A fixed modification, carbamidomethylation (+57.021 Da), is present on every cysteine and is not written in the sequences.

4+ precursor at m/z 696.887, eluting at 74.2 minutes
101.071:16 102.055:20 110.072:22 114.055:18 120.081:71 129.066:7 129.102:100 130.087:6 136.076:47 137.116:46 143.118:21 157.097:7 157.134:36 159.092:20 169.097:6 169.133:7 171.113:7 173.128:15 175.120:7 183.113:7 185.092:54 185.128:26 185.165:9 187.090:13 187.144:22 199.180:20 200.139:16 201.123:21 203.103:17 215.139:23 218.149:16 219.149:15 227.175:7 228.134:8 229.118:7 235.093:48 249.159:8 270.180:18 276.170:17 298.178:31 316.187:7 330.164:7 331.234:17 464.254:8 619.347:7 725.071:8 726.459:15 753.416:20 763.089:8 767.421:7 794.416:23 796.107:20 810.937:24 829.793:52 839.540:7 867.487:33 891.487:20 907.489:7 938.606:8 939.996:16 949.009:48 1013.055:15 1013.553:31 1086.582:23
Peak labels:
- imm Q, 101.071
- imm E, 102.055
- b1, 114.055
- imm F, 120.081
- y1-H2O, 129.102
- y1-NH3, 130.087
- imm Y, 136.076
- a2, 157.097
- int(AL-CO), 157.134
- b2, 185.092
- int(AL), 185.128
- int(LT-CO), 187.144
- y2-H2O, 200.139
- y2-NH3, 201.123
- int(TT), 203.103
- int(LT), 215.139
- y2, 218.149
- int(ID), 229.118
- a3, 270.180
- int(FK), 276.170
- b3, 298.178
- int(LTT), 316.187
- y3, 331.234
- y12(2+), 753.416
- y19(3+), 796.107
- y13(2+), 810.937
- y20(3+), 829.793
- y14(2+), 867.487
- y15-H2O(2+), 939.996
- y15(2+), 949.009
- y16(2+), 1013.055
- y16(2+)+i, 1013.553
- y17(2+), 1086.582
Rank 1: [+42.0106]-AALTTLFKYIDENQDRYIKKLAK
Reliability: confident, 99%
Also possible: -
Modified residues: acetylation on the N-terminus; Elemental formula: C128H206N32O37; Intensity explained: 68%; Protein: Cytosolic non-specific dipeptidase (CNDP2, Q96KP4)

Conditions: The sample comes from Homo sapiens. Experimental condition: strain: MCF-7; material: cell lysate; method: SILAC, Q Exactive; silac pair: MCF-7 vs MCF-7 control. Digestion was done with trypsin. Spectra were acquired by HCD fragmentation.